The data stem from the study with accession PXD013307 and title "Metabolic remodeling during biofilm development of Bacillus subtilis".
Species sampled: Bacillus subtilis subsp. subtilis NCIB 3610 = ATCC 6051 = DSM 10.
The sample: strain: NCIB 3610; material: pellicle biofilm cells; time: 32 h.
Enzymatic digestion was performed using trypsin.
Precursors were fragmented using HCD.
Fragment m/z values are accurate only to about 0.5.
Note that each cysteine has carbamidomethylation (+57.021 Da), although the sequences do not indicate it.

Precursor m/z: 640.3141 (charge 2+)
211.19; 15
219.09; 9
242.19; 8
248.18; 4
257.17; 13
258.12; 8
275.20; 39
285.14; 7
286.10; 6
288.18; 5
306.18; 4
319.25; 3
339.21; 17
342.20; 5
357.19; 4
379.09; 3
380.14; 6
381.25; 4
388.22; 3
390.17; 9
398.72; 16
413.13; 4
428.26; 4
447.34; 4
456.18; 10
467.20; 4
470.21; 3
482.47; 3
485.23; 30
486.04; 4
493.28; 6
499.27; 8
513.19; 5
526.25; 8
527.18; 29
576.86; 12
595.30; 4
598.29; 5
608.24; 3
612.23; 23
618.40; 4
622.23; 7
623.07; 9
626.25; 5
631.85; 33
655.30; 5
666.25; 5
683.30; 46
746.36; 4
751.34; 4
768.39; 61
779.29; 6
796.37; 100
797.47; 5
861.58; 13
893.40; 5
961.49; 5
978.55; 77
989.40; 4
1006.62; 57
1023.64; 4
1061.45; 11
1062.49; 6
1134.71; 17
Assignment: AM(ox)SLDDLQAATK (probable, 90%)
Formula: C52H90N14O21S
Monoisotopic mass: 1278.6126 Da
Mass error: +0.8 ppm
Cleavages seen: 7 of 11
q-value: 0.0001
Order not fixed by the main ion series: A1-M2, D6-Q8, T11-K12
Fragment matches: b2 = 219.09; y2 = 248.18; b3-18 = 288.18; b3 = 306.18; y3 = 319.25; y4 = 390.17; y7 = 746.36; y8 = 861.58; b9 = 961.49; y10 = 1061.45; y10+i = 1062.49